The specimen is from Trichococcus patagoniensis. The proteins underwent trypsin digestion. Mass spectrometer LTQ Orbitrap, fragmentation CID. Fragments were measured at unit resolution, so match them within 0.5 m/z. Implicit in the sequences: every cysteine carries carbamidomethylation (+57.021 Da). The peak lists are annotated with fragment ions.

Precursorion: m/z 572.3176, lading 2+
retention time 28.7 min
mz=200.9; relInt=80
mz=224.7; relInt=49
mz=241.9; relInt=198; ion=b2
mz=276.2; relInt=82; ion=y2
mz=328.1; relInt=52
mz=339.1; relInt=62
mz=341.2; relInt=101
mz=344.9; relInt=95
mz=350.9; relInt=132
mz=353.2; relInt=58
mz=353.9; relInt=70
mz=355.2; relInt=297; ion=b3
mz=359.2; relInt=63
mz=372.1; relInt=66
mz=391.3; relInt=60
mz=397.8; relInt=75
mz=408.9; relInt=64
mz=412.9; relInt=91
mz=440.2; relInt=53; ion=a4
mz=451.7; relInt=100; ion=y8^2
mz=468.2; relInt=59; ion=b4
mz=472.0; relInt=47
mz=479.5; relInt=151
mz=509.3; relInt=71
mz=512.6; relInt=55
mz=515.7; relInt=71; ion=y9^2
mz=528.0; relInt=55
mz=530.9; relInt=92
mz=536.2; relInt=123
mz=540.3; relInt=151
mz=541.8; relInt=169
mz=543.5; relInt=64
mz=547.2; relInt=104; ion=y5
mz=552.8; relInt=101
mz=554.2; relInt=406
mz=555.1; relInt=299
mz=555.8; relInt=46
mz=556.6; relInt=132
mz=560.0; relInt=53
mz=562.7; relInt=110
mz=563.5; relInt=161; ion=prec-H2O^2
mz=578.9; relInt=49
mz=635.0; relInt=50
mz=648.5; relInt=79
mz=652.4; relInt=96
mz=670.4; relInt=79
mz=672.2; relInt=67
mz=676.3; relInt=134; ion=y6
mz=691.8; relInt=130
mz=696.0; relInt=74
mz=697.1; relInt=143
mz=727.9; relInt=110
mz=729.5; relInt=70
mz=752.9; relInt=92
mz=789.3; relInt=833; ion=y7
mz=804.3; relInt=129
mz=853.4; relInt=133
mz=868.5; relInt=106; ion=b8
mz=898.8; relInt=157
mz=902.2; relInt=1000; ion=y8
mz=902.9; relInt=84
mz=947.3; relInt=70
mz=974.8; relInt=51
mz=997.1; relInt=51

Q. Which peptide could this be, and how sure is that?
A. LQIIEVGDEK (prob. 0.99)

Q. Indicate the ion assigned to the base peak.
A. The peak at m/z 902.2 is the ion y8, which here means the last 8 residues (IIEVGDEK), charge 1+.

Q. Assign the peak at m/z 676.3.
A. At m/z 676.3 the ion is y6, which denotes the last 6 residues (EVGDEK), charge 1+.

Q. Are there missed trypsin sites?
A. No site was missed.